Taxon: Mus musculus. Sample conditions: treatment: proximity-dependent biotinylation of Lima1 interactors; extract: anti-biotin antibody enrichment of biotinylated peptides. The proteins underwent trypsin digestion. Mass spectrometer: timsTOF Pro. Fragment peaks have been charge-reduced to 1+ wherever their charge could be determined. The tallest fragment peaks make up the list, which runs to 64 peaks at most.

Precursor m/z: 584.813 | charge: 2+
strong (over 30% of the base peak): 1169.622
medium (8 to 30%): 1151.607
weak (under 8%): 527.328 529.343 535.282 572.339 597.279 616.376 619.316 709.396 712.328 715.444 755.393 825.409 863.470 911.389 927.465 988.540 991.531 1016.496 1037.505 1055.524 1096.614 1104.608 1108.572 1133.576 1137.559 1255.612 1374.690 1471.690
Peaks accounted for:
y6	572.339
y9	927.465
y10	1055.524
y7	709.396
y9-64	863.470
b5	597.279
y10-64	991.531
What it could be: {"IQAM[Oxidation]HPSLAGK": 0.80, "other": 0.20}
Neutral mass: 1167.611 Da